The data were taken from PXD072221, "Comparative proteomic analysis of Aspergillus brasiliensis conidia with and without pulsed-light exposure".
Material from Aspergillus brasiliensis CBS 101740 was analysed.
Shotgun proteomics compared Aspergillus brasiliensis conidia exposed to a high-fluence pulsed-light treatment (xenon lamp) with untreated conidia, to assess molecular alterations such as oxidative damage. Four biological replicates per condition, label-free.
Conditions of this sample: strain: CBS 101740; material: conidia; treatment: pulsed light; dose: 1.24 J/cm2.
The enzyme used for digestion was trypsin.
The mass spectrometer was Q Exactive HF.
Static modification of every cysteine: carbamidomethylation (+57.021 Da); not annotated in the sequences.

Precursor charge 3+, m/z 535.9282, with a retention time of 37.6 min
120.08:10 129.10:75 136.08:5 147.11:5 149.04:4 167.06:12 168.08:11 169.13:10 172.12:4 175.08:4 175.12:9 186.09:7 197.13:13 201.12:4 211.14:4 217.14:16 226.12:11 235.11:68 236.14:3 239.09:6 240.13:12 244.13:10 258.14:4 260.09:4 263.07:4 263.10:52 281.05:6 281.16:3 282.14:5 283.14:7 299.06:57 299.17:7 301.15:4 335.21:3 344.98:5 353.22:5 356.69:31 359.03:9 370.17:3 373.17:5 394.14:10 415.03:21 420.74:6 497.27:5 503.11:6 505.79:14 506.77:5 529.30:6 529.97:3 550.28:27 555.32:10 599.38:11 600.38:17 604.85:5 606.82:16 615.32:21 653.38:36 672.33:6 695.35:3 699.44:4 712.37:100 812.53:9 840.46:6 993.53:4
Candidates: {"DFMLSGDKPPNAASR": 0.99}
Modified residues: none | Calculated mass: 1604.7617 Da | Precursor mass error: +0.7 ppm | Intensity explained: 49% | Bond coverage: 8 of 14 | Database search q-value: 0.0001 | Protein: linoleate 8R-lipoxygenase (ASPBRDRAFT_127895, A0A1L9UH05) | Location: 695-709 | Organism: Aspergillus brasiliensis | Neutral mass: 1604.763 Da | Order taken from the database: D1-F2, G6-D7, P10-S14
Explained peaks:
120.08,imm(F)
175.12,y1
186.09,internal NA
201.12,internal LS
235.11,a2
240.13,internal LSG-H2O
244.13,internal DK
258.14,internal LSG
260.09,internal SGD
263.10,b2
283.14,internal PNA
301.15,internal GDK
356.69,y7(2+)
373.17,internal LSGD
394.14,b3
420.74,y8(2+)
506.77,y10(2+)
550.28,y11(2+)
606.82,y12(2+)
615.32,y6
672.33,y13(2+)
695.35,y7-NH3
712.37,y7
840.46,y8